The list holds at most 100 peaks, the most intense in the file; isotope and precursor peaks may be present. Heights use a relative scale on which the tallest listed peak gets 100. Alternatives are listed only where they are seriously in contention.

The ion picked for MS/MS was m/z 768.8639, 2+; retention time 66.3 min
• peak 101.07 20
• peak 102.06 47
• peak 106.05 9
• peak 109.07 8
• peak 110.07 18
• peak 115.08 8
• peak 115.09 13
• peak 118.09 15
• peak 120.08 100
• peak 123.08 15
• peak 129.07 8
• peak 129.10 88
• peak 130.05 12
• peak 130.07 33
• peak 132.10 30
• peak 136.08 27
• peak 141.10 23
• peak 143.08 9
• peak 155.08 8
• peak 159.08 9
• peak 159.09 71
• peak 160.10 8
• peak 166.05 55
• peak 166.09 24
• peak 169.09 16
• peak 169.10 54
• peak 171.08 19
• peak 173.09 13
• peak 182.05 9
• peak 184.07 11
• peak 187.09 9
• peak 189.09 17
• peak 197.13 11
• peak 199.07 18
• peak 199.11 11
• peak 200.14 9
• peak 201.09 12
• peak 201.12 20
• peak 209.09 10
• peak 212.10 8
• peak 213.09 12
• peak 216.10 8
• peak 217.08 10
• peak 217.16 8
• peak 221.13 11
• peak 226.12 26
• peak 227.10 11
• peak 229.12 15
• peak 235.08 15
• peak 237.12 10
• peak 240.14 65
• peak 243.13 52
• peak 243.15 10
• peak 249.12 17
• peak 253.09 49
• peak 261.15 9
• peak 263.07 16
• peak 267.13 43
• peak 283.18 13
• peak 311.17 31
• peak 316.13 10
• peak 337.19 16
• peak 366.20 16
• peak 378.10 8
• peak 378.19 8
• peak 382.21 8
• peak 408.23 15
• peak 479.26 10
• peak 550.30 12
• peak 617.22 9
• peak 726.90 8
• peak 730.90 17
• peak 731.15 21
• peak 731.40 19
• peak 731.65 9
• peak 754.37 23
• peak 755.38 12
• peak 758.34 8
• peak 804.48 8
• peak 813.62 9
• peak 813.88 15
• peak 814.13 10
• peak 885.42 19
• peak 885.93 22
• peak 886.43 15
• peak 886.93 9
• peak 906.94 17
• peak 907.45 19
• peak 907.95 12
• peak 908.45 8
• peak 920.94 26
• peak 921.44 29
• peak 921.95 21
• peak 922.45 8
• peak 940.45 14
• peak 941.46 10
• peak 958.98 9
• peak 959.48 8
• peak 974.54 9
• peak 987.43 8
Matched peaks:
166.09: y1
267.13: y2
987.43: y9
143.08: b2
240.14: b3
311.17: b4
408.23: b5
479.26: b6
550.30: b7
249.12: y2-H2O
115.09: a2
283.18: a4
101.07: imm Q
120.08: imm F
Assignment: AAPAPAAGPGQM(ox)SFTF (very high)
Mods: oxidation on M12
Formula: C69H101N17O21S
Monoisotopic mass: 1535.7079 Da
Mass error: +3.5 ppm
Share of listed intensity explained: 20%
Bonds covered: 8 of 15
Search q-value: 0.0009
Taxon: Mus musculus
Order not fixed by the main ion series: G8-F14

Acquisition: Species: Mus musculus. No protease step here; the peptides were measured undigested. MS/MS fragmentation: HCD.